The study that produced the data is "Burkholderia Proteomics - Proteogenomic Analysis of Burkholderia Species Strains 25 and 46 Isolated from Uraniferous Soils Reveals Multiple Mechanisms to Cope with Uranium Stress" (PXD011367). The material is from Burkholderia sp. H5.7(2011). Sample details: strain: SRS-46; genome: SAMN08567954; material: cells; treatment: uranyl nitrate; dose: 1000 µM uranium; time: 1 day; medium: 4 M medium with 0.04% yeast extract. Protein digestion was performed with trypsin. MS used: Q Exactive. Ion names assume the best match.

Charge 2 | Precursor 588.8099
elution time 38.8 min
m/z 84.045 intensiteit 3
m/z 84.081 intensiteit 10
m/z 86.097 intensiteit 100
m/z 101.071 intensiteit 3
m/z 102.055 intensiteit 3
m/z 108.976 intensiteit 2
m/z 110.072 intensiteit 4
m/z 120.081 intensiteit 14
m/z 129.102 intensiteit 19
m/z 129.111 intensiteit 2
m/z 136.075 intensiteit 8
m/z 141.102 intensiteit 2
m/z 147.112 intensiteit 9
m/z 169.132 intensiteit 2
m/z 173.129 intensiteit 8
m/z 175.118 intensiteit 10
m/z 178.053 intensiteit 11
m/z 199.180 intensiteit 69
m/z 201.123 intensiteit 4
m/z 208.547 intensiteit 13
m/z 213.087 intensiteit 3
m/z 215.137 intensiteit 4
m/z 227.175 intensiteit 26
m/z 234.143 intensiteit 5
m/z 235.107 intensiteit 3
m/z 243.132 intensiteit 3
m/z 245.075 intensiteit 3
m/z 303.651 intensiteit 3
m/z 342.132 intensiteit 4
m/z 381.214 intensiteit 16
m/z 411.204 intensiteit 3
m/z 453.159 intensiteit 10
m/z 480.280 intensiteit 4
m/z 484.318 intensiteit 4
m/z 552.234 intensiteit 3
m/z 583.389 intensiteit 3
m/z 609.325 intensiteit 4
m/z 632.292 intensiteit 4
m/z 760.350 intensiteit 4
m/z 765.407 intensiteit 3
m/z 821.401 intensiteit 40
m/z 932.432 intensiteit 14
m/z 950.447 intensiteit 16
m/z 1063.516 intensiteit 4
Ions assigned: y1 +K 147.11, y2 +S 234.14, y3 +F 381.21, y4 +V 480.28, y5 +E 609.33, y7 +PD 821.40, y7++ 411.20, y8 +E 950.45, y9 +I 1063.52, b2 +II 227.18, y1-H2O 129.10, y8-H2O 932.43, a2 199.18, PD internal 213.09, IE-CO internal 215.14, FS internal 235.11, IE internal 243.13, DE internal 245.08, imm(E-H2O) 84.05, imm(K-NH3) 84.08, imm(L/I) 86.10, imm(E) 102.06, imm(F) 120.08
Interpretation: IIEPDEVFSK
Assignment confidence: very high
Mass error: -1.8 ppm
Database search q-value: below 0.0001
Neutral mass: 1175.605 Da